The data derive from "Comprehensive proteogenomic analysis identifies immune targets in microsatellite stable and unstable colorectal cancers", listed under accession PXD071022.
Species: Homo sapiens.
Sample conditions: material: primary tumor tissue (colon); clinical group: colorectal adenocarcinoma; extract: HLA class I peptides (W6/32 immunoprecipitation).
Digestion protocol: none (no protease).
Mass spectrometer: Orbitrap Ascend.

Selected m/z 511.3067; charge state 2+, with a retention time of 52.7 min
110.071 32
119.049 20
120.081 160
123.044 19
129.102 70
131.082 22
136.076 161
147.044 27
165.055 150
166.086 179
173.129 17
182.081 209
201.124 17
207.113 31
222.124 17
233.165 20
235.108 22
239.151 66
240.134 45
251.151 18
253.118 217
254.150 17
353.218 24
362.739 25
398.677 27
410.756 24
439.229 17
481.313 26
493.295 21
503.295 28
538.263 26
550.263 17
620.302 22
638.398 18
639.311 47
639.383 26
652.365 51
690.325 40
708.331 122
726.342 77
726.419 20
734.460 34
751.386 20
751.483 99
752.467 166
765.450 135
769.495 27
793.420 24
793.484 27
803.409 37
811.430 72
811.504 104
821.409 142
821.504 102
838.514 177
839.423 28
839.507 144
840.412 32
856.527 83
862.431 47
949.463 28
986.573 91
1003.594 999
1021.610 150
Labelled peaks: 166.086 (y1 +F), 253.118 (y2 +S), 652.365 (y6), 765.450 (y7 +L), 769.495 (b7), 856.527 (b8 +S), 235.108 (y2-H2O), 239.151 (b2-H2O), 240.134 (b2-NH3), 353.218 (b3-NH3), 481.313 (b4-NH3), 638.398 (b6-H2O), 639.383 (b6-NH3), 751.483 (b7-H2O), 752.467 (b7-NH3), 838.514 (b8-H2O), 839.507 (b8-NH3), 1021.610 (prec), 120.081 (imm. F)
ID: QKLKGTLSF
Probability correct: 99%
Modified residues: none | Molecular formula: C47H80N12O13 | Calculated mass: 1020.5968 Da | Intensity explained: 37% | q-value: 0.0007 | From protein: AP-3 complex subunit delta-1 (AP3D1, O14617) | Location: 1015-1023 | Species: Homo sapiens | Measured neutral mass: 1020.599 Da | Order taken from the database: Q1-K2, K4-L7